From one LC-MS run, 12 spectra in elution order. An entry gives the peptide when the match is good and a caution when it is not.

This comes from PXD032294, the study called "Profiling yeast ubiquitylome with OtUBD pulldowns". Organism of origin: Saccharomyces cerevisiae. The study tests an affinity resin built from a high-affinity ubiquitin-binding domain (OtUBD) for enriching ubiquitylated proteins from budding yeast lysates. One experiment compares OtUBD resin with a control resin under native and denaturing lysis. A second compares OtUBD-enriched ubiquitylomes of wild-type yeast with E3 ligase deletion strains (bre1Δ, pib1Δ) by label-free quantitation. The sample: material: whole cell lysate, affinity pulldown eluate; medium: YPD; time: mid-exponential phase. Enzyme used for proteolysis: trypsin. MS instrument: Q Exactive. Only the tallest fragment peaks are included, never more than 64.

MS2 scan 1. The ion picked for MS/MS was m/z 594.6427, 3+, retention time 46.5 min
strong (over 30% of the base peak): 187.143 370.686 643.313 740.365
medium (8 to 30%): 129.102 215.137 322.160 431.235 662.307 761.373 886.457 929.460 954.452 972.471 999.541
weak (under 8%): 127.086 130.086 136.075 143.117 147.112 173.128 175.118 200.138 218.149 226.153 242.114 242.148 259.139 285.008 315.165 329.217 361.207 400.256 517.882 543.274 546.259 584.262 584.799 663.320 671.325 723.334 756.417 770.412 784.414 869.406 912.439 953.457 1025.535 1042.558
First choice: SK(carb)IQDKEGIPPDQQR
Match probability: 0.40
Also possible: SKIQDK(carb)EGIPPDQQR, probability 0.25; (carb)-SKIQDKEGIPPDQQR, probability 0.25
Identified fragments for the leading candidate: 175.12 y1; 242.11 b2-NH3; 242.15 internal IQ; 259.14 b2; 315.17 internal KEG; 322.16 y5^2; 370.69 y6^2; 431.24 y3; 546.26 y4; 643.31 y5; 723.33 y6-NH3; 740.37 y6; 912.44 b8-NH3; 929.46 b8

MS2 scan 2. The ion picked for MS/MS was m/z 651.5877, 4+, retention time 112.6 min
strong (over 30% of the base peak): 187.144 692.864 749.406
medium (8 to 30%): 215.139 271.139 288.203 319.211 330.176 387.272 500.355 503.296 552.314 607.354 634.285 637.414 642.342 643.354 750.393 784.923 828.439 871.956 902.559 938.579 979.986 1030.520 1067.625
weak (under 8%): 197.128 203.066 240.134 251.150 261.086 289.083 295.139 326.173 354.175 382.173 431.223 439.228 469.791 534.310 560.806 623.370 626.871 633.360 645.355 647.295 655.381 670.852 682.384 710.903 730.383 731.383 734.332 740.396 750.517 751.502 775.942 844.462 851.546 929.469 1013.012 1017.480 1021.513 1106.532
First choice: TLSK(gg)TTDSSALTYDRLEFATIR
Match probability: 0.90
Identified fragments: 187.14 a2; 197.13 b2-H2O; 203.07 internal DS; 215.14 b2; 288.20 y2; 330.18 internal SK(gg); 431.22 b7^2; 503.30 y8^2; 560.81 y9^2; 607.35 y5; 642.34 y10^2; 645.36 b5; 692.86 y11^2; 740.40 y12-H2O^2; 749.41 y12^2; 784.92 y13^2; 828.44 y14^2; 871.96 y15^2; 929.47 y16^2; 979.99 y17^2; 1017.48 b9-H2O; 1021.51 y18-H2O^2; 1030.52 y18^2; 1106.53 b10

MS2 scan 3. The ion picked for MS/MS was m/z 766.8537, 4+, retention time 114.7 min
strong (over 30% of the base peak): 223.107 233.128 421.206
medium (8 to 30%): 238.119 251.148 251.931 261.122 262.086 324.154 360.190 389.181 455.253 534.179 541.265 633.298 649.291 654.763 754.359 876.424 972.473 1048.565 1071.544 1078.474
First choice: KSGSNEEHKDGQPLMLMNSAM(ox)NVQPTGF selected as M+1
Match probability: 0.40
Also possible: KSGSNEEHKDGQPLMLM(ox)NSAMNVQPTGF selected as M+1, probability 0.35; KSGSNEEHKDGQPLM(ox)LMNSAMNVQPTGF selected as M+1, probability 0.05; other, probability 0.20
Identified fragments for the leading candidate: 223.11 y2; 262.09 internal M(ox)N; 324.15 y3; 360.19 b4; 421.21 y4; 649.29 b12^2; 754.36 b14^2; 876.42 b16^2

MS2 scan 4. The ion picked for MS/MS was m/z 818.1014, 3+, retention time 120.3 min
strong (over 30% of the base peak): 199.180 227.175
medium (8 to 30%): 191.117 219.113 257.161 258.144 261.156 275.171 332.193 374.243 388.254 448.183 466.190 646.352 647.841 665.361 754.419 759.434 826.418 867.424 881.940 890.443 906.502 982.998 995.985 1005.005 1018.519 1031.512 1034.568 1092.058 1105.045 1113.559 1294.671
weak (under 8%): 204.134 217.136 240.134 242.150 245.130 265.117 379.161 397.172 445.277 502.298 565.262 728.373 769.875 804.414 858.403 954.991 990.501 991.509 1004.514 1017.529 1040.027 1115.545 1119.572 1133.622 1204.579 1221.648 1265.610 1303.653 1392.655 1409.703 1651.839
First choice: LIFAGK(carb)QLEDGRTLSDYNIQK
Match probability: 0.90
Identified fragments: 191.12 internal FA-CO; 199.18 a2; 219.11 internal FA; 227.18 b2; 242.15 internal QL; 257.16 y2-H2O; 258.14 y2-NH3; 275.17 y2; 374.24 b3; 388.25 y3; 445.28 b4; 502.30 b5; 647.84 y11^2; 665.36 y5; 769.88 y13^2; 826.42 y14^2; 867.42 y7; 881.94 y15-NH3^2; 890.44 y15^2; 995.99 y17-NH3^2; 1004.51 y17^2; 1031.51 y18-NH3^2; 1040.03 y18^2; 1105.05 y19-NH3^2; 1113.56 y19^2; 1294.67 y11; 1409.70 y12; 1651.84 y14

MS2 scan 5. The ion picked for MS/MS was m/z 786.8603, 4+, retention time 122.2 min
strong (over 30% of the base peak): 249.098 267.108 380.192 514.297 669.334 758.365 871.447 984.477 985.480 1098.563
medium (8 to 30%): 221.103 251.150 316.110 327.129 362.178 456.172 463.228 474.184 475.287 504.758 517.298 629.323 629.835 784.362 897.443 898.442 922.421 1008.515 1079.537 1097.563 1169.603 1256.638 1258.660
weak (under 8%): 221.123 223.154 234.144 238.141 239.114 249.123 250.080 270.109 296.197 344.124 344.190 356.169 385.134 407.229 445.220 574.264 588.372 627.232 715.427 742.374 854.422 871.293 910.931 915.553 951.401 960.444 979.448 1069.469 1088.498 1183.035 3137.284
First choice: EHLTEGGNMAFHN(deam)HLNDFAHIEDPLER
Match probability: 0.55
Also possible: EHLTEGGNMAFHNHLN(deam)DFAHIEDPLER, probability 0.30; other, probability 0.15
Identified fragments for the leading candidate: 223.15 internal HL-CO; 239.11 a2; 249.10 b2-H2O; 251.15 internal HL; 267.11 b2; 356.17 internal AFH; 362.18 b3-H2O; 380.19 b3; 463.23 b4-H2O; 504.76 y8^2; 514.30 y4; 629.32 y5; 758.37 y6; 854.42 y7-NH3; 871.45 y7; 910.93 y15^2; 922.42 y24^3; 951.40 b9-H2O; 979.45 y16^2; 1008.52 y8; 1079.54 y9; 1088.50 y18^2

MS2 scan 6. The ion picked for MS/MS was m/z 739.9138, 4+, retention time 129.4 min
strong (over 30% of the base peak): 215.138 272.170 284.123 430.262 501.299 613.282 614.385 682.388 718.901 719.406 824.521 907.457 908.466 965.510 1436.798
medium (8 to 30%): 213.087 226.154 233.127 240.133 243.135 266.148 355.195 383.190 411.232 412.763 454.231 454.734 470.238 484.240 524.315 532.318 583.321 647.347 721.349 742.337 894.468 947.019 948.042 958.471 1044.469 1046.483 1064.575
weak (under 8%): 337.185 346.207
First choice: TGPK(gg)ALPDAVTIIEPKEEEPILAPSVK
Match probability: 0.30
Also possible: other, probability 0.70
Identified fragments: 213.09 internal PD; 215.14 internal TI; 226.15 internal PK; 243.14 internal IE; 284.12 internal PDA; 337.19 internal EPK-H2O; 355.20 internal EPK; 383.19 internal PDAV; 411.23 internal PK(gg)A; 412.76 y8^2; 430.26 y4; 484.24 internal EPKE; 501.30 y5; 524.32 internal PK(gg)AL; 583.32 b11^2; 613.28 internal PKEEE; 614.39 y6; 682.39 b6; 718.90 y13^2; 719.41 y13^2+i; 824.52 y8; 894.47 b8; 947.02 y17^2; 965.51 b9; 1064.58 b10; 1436.80 y13

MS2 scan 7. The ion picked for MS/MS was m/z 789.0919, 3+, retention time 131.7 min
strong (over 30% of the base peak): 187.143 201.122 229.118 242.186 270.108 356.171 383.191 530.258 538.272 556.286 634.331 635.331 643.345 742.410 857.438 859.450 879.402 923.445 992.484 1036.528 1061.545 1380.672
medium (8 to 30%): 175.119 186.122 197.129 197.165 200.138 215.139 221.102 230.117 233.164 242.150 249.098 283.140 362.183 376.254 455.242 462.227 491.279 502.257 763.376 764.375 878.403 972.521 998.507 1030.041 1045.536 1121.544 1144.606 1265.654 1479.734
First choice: LKPGDLFLVDTQLGEM(ox)VDTKK selected as M+2
Match probability: 0.90
Identified fragments: 242.19 b2; 270.11 internal PGD; 376.25 y3; 383.19 internal PGDL; 462.23 y8^2; 491.28 y4; 530.26 internal PGDLF; 643.35 internal PGDLFL; 859.45 y8-CH4SO; 923.45 y8; 1036.53 y9; 1061.55 y19^2; 1265.65 y11; 1380.67 y12; 1479.73 y13

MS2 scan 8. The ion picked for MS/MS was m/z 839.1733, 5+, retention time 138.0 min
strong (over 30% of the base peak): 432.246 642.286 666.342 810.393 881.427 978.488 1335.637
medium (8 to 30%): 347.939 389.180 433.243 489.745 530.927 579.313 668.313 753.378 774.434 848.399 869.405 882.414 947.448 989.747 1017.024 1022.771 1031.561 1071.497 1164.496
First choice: FEDIHPYSVSYSWDKQ(deam)VEDEDHMEVFPAGSSFPSTK
Match probability: 0.35
Also possible: FEDIHPYSVSYSWDKQVEDEDHMEVFPAGSSFPSTK selected as M+1, probability 0.25; other, probability 0.40
Identified fragments for the leading candidate: 432.25 y4; 489.75 y10^2; 579.31 y5; 642.29 b5; 666.34 y6; 753.38 y7; 810.39 y8; 881.43 y9; 978.49 y10; 1335.64 y13-H2O

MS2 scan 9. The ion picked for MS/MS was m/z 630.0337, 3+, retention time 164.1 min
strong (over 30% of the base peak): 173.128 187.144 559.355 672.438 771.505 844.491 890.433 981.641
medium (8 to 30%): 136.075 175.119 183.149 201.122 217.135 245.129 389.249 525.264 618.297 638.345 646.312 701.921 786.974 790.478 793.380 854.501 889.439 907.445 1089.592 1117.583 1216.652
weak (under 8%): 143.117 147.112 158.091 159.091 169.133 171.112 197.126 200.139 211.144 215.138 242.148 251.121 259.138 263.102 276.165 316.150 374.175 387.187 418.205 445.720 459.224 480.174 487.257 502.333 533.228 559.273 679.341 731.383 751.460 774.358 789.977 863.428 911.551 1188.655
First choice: not identified

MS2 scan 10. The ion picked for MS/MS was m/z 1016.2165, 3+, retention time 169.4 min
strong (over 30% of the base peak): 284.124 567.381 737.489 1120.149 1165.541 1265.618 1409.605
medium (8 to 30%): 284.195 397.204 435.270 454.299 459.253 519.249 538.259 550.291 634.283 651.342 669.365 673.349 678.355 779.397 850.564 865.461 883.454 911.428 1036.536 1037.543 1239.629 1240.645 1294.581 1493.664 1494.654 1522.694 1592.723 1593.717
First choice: VAIVLALGIPADIYLIDEPSAYLDSEQR selected as M+2
Match probability: 0.90
Identified fragments: 284.12 internal PAD; 284.20 b3; 397.20 internal IPAD; 519.25 y4; 567.38 b6; 634.28 y5; 673.35 internal PADIYL; 737.49 b8; 850.56 b9; 1165.54 y10; 1239.63 y22^2; 1294.58 y11; 1409.61 y12; 1522.69 y13

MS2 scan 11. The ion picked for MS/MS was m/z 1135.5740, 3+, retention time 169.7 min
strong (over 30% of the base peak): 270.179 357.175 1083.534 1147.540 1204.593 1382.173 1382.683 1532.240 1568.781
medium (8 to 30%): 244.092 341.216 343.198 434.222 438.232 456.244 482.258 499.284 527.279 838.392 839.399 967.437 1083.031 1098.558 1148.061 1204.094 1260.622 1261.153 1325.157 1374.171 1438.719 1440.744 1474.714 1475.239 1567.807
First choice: IGVADAINELLEPIRQEFADNKEFQEASEK selected as M+1
Match probability: 0.90
Identified fragments: 244.09 internal NE; 270.18 b3; 341.22 b4; 357.18 internal INE; 434.22 y4; 438.23 b5-H2O; 456.24 b5; 499.28 a6; 527.28 b6; 838.39 y7; 839.40 y7+i; 967.44 y8; 1083.53 y18^2; 1148.06 y19^2; 1204.59 y20^2; 1261.15 y21^2; 1374.17 y23-NH3^2; 1382.68 y23^2; 1474.71 y25^2; 1532.24 y26^2

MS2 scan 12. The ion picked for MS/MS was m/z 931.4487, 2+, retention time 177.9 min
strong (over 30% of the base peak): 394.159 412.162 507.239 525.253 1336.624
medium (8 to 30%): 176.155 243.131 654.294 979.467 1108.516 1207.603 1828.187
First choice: MGHSGAIVEGSGTDAESKK selected as M+1
Match probability: 0.60
Also possible: other, probability 0.40
Identified fragments: 654.29 b7; 979.47 y10; 1108.52 y11; 1207.60 y12